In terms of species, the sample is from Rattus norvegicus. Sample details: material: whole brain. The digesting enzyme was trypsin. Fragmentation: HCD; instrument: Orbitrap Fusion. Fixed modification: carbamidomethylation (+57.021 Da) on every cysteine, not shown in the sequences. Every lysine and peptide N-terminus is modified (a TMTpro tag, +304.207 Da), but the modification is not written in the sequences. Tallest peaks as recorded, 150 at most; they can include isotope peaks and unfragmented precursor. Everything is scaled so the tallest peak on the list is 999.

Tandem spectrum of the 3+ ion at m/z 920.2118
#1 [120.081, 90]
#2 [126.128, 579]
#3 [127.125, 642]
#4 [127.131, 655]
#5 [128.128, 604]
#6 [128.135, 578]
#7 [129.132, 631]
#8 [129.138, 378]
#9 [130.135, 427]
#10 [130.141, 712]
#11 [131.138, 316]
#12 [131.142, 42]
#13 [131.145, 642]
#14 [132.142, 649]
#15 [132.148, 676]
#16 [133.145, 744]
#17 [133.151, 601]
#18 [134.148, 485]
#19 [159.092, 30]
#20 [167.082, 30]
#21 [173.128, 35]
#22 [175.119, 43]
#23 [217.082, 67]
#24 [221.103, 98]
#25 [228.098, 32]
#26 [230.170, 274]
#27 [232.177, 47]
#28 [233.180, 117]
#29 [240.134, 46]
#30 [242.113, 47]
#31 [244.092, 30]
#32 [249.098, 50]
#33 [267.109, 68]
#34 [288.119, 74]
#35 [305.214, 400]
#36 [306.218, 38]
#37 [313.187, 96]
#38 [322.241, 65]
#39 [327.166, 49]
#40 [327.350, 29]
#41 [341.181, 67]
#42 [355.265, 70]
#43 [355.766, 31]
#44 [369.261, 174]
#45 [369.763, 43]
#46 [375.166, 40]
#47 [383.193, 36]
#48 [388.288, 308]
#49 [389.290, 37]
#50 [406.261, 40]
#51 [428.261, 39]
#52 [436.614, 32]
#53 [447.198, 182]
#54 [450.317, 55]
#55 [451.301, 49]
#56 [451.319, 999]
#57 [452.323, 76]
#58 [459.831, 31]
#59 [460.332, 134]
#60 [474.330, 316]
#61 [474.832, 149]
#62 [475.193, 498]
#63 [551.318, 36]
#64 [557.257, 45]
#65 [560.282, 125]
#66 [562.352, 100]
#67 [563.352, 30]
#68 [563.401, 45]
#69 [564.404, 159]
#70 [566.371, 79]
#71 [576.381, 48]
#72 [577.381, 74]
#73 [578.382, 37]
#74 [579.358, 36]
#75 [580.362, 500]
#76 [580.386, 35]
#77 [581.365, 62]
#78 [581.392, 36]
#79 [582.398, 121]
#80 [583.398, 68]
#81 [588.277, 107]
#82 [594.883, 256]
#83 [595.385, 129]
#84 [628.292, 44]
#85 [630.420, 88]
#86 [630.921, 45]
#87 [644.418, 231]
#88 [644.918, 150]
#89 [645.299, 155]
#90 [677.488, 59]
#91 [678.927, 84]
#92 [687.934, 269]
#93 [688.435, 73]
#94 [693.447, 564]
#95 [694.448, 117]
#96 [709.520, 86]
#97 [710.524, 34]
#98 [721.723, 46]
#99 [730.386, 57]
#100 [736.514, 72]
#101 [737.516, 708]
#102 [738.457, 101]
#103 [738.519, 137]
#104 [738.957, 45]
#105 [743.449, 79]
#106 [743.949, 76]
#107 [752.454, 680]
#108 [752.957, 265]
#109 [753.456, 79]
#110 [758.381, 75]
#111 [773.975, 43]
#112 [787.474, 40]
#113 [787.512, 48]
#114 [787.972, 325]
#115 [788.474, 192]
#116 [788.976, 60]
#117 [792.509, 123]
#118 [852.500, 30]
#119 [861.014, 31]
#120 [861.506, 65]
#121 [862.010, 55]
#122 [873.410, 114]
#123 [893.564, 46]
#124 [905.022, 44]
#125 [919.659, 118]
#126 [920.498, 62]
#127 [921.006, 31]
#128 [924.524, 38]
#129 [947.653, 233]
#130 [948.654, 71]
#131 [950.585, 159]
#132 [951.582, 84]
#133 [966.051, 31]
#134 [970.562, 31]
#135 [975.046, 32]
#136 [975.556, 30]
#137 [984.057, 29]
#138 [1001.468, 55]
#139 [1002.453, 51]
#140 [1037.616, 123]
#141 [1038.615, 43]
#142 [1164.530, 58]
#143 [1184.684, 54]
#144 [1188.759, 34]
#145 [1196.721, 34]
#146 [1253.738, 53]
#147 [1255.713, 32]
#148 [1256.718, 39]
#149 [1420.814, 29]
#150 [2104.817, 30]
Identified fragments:
451.319  y1
580.362  y2
693.447  y3
792.509  y4
893.564  y5
950.585  y6
1037.616  y7
1184.684  y8
1255.713  y9
737.516  b1
369.261  b1^2
947.653  b3
474.330  b3^2
566.371  b5^2
1188.759  b6
594.883  b6^2
644.418  b7^2
687.934  b8^2
752.454  b9^2
787.972  b10^2
861.506  b11^2
905.022  b12^2
984.057  b14^2
562.352  y2-H2O
678.927  b8-H2O^2
743.449  b9-H2O^2
852.500  b11-H2O^2
924.524  b13-H2O^2
975.046  b14-H2O^2
709.520  a1
217.082  int SE
242.113  int PSG
288.119  int SEA
341.181  int PSGV
551.318  int PLPSGV
557.257  int PSGVSE
120.081  F immonium
305.214  cleaved tag
126.128  tag reporter
127.125  tag reporter
127.131  tag reporter
128.128  tag reporter
128.135  tag reporter
129.132  tag reporter
129.138  tag reporter
130.135  tag reporter
130.141  tag reporter
131.138  tag reporter
131.142  tag reporter
131.145  tag reporter
132.142  tag reporter
132.148  tag reporter
133.145  tag reporter
133.151  tag reporter
134.148  tag reporter
306.218  cleaved tag iso1
369.763  b1^2 iso1
452.323  y1 iso1
474.832  b3^2 iso1
563.352  y2-H2O iso1
581.365  y2 iso1
595.385  b6^2 iso1
644.918  b7^2 iso1
688.435  b8^2 iso1
694.448  y3 iso1
710.524  a1 iso1
738.519  b1 iso1
743.949  b9-H2O^2 iso1
752.957  b9^2 iso1
753.456  b9^2 iso2
788.474  b10^2 iso1
788.976  b10^2 iso2
862.010  b11^2 iso1
948.654  b3 iso1
951.582  y6 iso1
975.556  b14-H2O^2 iso1
1038.615  y7 iso1
1256.718  y9 iso1
Putative peptide: KPLPSGVSEAFSGTVIEK (secure)
PTMs: only the fixed ones
Theoretical neutral mass: 2757.6098 Da
Mass error: +1.4 ppm
Share of listed intensity explained: 78%
Cleavages seen: 15 of 17
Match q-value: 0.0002
Protein match: URI1, prefoldin-like chaperone (Uri1, A0ABK0M3M5)
Position in protein: 518-535
Species: Rattus norvegicus
Precursor neutral mass: 2757.614 Da
Order taken from the database: P2-L3, P4-S5